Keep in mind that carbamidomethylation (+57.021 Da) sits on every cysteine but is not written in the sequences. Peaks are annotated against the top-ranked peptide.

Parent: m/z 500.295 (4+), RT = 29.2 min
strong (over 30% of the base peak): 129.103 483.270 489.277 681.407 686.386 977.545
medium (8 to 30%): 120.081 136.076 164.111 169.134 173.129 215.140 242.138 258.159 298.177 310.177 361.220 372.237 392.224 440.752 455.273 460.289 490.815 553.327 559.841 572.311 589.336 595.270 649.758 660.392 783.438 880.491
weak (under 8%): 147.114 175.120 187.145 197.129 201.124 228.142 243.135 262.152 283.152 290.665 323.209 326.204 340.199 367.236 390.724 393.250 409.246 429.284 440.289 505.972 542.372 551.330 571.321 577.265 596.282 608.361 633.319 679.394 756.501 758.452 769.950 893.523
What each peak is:
| m/z | ion |
|---|---|
| 483.270 | b4 |
| 977.545 | y9 |
| 686.386 | y6 |
| 489.277 | y9++ |
| 169.134 | int PV-CO |
| 559.841 | b10++ |
| 460.289 | y4 |
| 572.311 | y5-NH3 |
| 242.138 | b4++ |
| 880.491 | y8 |
| 173.129 | int VT-CO |
| 361.220 | y3 |
| 455.273 | a4 |
| 589.336 | y5 |
| 215.140 | int TI |
| 783.438 | y7 |
| 440.752 | y8++ |
| 258.159 | b2 |
| 660.392 | y12++ |
| 392.224 | y7++ |
| 553.327 | y10++ |
| 298.177 | int PVT |
| 175.120 | y1 |
| 769.950 | b14++ |
| 290.665 | b5++ |
| 551.330 | b10-NH3++ |
| 187.145 | int TI-CO |
| 893.523 | b8 |
| 197.129 | int PV |
| 201.124 | int VT |
| 323.209 | int KPP |
| 571.321 | y5-H2O |
| 440.289 | int TIKP |
| 679.394 | b6 |
| 340.199 | b6++ |
| 262.152 | y2 |
| 758.452 | y14++ |
| 390.724 | b7++ |
| 505.972 | y14+++ |
| 608.361 | b11++ |
Assignment: RTPQPVTIKPPPPEVVSR
P(correct): 99%
Modifications: none
Calculated monoisotopic mass: 1997.1422 Da
Intensity explained: 69%
Taxon: Homo sapiens
Neutral mass: 1997.151 Da
Stretches of unproven order: R1-T2, P3-Q4

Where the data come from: The sample is from Homo sapiens. The digest was prepared with trypsin. Frag. method: HCD.